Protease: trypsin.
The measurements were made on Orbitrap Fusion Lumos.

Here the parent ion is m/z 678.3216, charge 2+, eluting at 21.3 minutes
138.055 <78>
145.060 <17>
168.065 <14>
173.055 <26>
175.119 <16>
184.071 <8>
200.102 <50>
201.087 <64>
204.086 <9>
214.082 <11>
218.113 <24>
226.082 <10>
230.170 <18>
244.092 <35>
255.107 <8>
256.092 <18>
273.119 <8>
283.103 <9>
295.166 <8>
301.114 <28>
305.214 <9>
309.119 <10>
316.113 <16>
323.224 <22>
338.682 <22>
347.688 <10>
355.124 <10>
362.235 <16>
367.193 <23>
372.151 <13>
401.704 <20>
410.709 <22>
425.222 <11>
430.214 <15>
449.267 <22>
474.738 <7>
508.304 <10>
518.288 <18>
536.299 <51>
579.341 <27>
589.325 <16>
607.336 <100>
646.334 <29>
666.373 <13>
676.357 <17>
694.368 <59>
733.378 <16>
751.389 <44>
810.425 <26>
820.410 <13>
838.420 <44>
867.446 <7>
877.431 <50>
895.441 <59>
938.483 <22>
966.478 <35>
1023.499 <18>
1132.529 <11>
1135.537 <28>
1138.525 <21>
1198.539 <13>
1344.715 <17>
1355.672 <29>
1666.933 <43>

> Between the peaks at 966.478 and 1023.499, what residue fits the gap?
For a gap of 57.021, the match is glycine (G), with residue mass 57.021.

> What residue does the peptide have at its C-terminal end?
Alanine, written A.

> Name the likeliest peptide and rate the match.
[TMTpro]-GSSASGSGAGDQA - very high, 99%

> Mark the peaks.
y2 at 218.113 | b1 at 362.235 | b2 at 449.267 | b3 at 536.299 | b4 at 607.336 | b5 at 694.368 | b6 at 751.389 | b7 at 838.420 | b8 at 895.441 | b9 at 966.478 | b10 at 1023.499 | b11 at 1138.525 | y2-18 at 200.102 | y2-17 at 201.087 | y3-17 at 316.113 | y4-18 at 372.151 | b3-18 at 518.288 | b4-18 at 589.325 | b5-18 at 676.357 | b6-18 at 733.378 | b7-18 at 820.410 | b8-18 at 877.431 | a3 at 508.304 | a4 at 579.341 | a5 at 666.373 | a7 at 810.425 | a8 at 867.446 | a9 at 938.483 | internal-SG at 145.060 | internal-GD at 173.055 | internal-DQ at 244.092 | internal-GSGA at 273.119 | internal-GDQ at 301.114 | whole tag at 305.214